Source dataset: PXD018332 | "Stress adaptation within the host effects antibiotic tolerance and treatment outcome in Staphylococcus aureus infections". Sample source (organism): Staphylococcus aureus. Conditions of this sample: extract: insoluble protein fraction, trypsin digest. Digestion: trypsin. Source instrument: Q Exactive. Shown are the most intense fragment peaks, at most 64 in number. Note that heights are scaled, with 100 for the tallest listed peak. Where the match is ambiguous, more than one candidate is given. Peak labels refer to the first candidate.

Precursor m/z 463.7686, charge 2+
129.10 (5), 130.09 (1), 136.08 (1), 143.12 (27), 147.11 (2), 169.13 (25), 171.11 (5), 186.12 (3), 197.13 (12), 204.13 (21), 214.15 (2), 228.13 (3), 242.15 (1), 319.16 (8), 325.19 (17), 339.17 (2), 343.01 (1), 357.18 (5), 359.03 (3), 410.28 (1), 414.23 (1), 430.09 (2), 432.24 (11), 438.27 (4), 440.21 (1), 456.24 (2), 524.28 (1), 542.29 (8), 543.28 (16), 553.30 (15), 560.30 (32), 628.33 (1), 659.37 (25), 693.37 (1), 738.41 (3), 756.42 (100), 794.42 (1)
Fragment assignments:
| m/z | ion |
|---|---|
| 147.11 | y(1) +K |
| 204.13 | y(2) +G |
| 319.16 | y(3) +D |
| 432.24 | y(4) +I |
| 560.30 | y(5) +Q |
| 659.37 | y(6) +V |
| 756.42 | y(7) +P |
| 171.11 | b(2) +GI |
| 129.10 | y(1)-H2O |
| 130.09 | y(1)-NH3 |
| 186.12 | y(2)-H2O |
| 414.23 | y(4)-H2O |
| 542.29 | y(5)-H2O |
| 543.28 | y(5)-NH3 |
| 738.41 | y(7)-H2O |
| 143.12 | a(2) |
| 169.13 | int. PV-CO |
| 197.13 | int. PV |
| 214.15 | int. QI-CO |
| 228.13 | int. VQ |
| 242.15 | int. QI |
| 325.19 | int. PVQ |
| 357.18 | int. QID |
| 438.27 | int. IPVQ |
| 456.24 | int. VQID |
| 553.30 | int. PVQID |
Ranking:
1) GIPVQIDGK 0.99
Modifications: none
Chemical formula: C41H71N11O13
Calculated monoisotopic mass: 925.5233 Da
Backbone bonds with an ion: 7 of 8
Source protein: Argininosuccinate synthase (argG, P63644)
Location: 223-231
Precursor neutral mass: 925.523 Da
Order taken from the database: G1-I2